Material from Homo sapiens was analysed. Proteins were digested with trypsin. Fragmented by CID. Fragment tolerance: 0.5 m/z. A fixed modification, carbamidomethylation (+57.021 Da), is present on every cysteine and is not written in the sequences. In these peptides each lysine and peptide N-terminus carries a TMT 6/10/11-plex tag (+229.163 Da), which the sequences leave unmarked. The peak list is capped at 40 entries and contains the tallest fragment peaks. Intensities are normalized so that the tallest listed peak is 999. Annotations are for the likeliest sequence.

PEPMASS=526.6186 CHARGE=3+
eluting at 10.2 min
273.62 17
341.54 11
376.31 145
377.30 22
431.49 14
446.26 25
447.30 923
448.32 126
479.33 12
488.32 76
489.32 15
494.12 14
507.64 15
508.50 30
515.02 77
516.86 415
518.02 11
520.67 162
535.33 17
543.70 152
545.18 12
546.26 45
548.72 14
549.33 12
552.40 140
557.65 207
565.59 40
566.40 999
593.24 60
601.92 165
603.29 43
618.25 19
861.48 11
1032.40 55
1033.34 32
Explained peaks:
ion	m/z
y(1) +K	376.31
y(2) +A	447.30
y(3) +V	546.26
y(4) +G	603.29
b(6)²⁺	488.32
b(7) +G	1032.40
b(7)²⁺	516.86
b(8)²⁺ +V	566.40
b(9)²⁺ +A	601.92
b(8)-H2O²⁺ or b(8)-NH3²⁺	557.65
precursor-H2O³⁺	520.67
y(1) M+1	377.30
y(2) M+1	448.32
b(7) M+1	1033.34
Peptide: CVEENNGVAK
Confidence: 0.99
Modifications: only the fixed ones
Molecular formula: C60[13C]8H114N16[15N]2O22S
Monoisotopic mass: 1576.8285 Da
Share of listed intensity explained: 83%
Backbone bonds with an ion: 4 of 9
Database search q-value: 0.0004
Source protein: Neutral amino acid transporter B(0) (SLC1A5, Q15758)
Position in protein: 363-372
Precursor neutral mass: 1576.834 Da